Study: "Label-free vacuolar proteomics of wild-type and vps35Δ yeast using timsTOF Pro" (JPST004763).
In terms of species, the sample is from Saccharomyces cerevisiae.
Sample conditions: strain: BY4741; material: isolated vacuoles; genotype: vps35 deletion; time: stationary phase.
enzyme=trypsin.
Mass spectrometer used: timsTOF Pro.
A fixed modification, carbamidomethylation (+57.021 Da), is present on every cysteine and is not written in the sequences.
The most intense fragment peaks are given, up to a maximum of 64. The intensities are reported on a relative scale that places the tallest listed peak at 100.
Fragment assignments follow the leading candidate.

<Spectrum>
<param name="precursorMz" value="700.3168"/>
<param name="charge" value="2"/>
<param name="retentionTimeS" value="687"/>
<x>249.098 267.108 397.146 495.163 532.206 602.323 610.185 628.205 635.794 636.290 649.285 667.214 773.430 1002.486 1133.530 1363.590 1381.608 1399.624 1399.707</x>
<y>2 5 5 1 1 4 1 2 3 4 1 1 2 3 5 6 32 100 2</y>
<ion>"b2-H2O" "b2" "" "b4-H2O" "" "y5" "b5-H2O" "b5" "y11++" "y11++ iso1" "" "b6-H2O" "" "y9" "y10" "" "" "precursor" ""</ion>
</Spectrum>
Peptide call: EHMDDGINEAIR 90%
PTMs: none
Chemical formula: C56H90N18O22S
Explained intensity: 73%
Protein match: Vacuolar protein sorting-associated protein IST1 (IST1, P53843)
Position in protein: 99-110
Taxon: Saccharomyces cerevisiae
Neutral mass: 1398.619 Da
Order not shown by the fragments: G6-I7, N8-R12